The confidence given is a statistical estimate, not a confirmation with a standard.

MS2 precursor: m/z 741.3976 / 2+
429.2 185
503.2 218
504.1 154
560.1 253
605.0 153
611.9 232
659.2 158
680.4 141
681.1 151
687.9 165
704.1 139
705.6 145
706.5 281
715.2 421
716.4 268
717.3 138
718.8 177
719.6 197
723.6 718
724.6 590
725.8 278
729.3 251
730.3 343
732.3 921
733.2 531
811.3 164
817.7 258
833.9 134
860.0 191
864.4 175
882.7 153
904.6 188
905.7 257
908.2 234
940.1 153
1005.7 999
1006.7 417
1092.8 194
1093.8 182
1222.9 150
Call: IFESTSSLQTGALK, fairly confident
Modified residues: none
Molecular formula: C65H108N16O23
Theoretical neutral mass: 1480.7773 Da
Mass error: +2.2 ppm
Matched intensity: 30%
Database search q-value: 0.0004
Explained peaks:
  730.3 y7
  732.3 parent-H2O(2+)
  817.7 y8
  904.6 y9
  1005.7 y10
  1006.7 y10 isotope
  1092.8 y11

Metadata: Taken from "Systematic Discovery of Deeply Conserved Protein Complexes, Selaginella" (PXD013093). Organism: Selaginella moellendorffii. Recorded for this sample: run type: fraction series; material: green tissue; extract: native protein extract, size exclusion chromatography; fraction: SEC fraction 30. Enzyme: trypsin. Spectra from Orbitrap Fusion Lumos. Low-resolution MS/MS; allow 0.5 m/z on fragment masses.